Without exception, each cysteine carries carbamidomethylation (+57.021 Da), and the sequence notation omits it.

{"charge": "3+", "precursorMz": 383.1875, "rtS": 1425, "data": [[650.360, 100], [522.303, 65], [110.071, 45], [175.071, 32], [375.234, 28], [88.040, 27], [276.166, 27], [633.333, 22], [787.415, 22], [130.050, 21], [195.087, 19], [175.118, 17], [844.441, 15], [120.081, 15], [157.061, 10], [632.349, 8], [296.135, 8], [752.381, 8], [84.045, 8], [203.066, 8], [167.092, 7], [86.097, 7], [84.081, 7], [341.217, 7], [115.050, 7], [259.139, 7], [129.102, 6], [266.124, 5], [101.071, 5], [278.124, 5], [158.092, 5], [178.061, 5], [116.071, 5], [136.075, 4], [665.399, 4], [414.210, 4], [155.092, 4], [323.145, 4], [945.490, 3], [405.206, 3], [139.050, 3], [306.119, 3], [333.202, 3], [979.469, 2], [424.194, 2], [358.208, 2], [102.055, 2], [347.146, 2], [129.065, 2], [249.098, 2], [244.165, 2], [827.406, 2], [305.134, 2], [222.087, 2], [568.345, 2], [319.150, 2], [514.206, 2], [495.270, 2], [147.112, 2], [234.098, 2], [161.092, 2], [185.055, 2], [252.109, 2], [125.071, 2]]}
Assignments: {"84.045": "imm. Q-NH3", "88.040": "a1+", "101.071": "imm. Q", "110.071": "imm. H", "120.081": "imm. F", "158.092": "y1-NH3+", "167.092": "internal GH-CO", "175.071": "a2+", "175.118": "y1+", "185.055": "b2-H2O+", "195.087": "internal GH", "203.066": "b2+", "259.139": "y2-NH3+", "266.124": "internal HQ", "276.166": "y2+", "278.124": "internal TGH-H2O", "296.135": "internal TGH", "323.145": "internal GHQ", "358.208": "y3-NH3+", "375.234": "y3+", "414.210": "y7-NH3++", "424.194": "internal TGHQ", "522.303": "y4+", "632.349": "y5-H2O+", "633.333": "y5-NH3+", "650.360": "y5+", "787.415": "y6+", "827.406": "y7-NH3+", "844.441": "y7+", "945.490": "y8+"}
Sequence: DSTGHQFVTR (confidence 99%)
Calculated monoisotopic mass: 1146.5418 Da; Share of listed intensity explained: 79%; Bonds covered: 8 of 9; Precursor neutral mass: 1146.541 Da; Residues whose order the peaks leave open: D1-S2

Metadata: The sample originates from Schistosoma mansoni. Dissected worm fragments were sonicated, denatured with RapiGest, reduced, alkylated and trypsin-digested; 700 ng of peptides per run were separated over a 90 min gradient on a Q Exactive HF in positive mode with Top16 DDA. Conditions of this sample: material: esophageal fragment of adult worm; time: adult, 45 days after mouse infection. The proteins underwent trypsin digestion. Instrument used: Q Exactive HF.